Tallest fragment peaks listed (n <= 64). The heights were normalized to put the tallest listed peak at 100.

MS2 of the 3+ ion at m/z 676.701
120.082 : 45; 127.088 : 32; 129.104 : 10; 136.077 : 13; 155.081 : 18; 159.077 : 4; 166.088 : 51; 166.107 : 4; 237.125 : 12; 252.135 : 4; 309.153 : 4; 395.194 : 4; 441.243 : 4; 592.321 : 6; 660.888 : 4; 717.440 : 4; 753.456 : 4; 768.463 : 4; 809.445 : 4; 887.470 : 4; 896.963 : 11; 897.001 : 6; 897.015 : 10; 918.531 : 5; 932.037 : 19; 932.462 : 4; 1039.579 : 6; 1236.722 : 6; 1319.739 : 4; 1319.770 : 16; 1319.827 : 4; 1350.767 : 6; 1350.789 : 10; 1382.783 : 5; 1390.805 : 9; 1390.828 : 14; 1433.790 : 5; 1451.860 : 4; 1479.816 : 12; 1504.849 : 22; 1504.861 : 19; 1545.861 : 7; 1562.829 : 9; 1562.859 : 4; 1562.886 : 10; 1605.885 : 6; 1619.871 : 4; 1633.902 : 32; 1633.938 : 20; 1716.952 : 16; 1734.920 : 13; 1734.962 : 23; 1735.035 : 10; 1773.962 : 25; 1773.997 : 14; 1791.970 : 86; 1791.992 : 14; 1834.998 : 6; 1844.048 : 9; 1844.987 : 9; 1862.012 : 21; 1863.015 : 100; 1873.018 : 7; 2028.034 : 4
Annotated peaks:
m/z 166.088: y1 +F
m/z 237.125: y2 +A
m/z 395.194: y4 +TG
m/z 1433.790: y14
m/z 155.081: b2 +GP
m/z 252.135: b3 +P
m/z 309.153: b4 +G
m/z 809.445: b9
m/z 1319.770: b14
m/z 1390.805: b15 +A
m/z 1504.861: b16 +N
m/z 1633.902: b17 +E
m/z 1734.962: b18 +T
m/z 1791.970: b19 +G
m/z 1863.015: b20 +A
m/z 1716.952: b18-H2O
m/z 1773.962: b19-H2O
m/z 887.470: b19-H2O++
m/z 1844.987: b20-H2O
m/z 127.088: a2
m/z 159.077: int. GT
m/z 441.243: int. PGTGK
m/z 120.082: immonium F
Matches: {"GPPGTGKTLIARAVANETGAF": "99%"}
Modified residues: none
Molecular formula: C89H146N26O28
Calculated mass: 2027.0800 Da
Intensity explained: 60%
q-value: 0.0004
Source protein: Transitional endoplasmic reticulum ATPase (VCP, P55072)
Protein's organism: Homo sapiens
Precursor neutral mass: 2027.081 Da
Residues the ladder does not order: G1-P2, T5-K7, T8-L9, I10-V14

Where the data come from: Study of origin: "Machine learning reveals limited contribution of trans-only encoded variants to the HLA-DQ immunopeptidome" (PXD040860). Source organism: Homo sapiens. Conditions of this sample: run type: fraction series; strain: IHW09090; material: HLA-homozygous B lymphoblastoid cells; medium: RPMI with 15% fetal bovine serum and sodium pyruvate; extract: HLA-DQ-bound peptides (SPVL3 antibody affinity eluate); fraction: RP-HPLC fraction 23. Digestion enzyme: none used. Measurements were performed with TripleTOF 5600 as the instrument.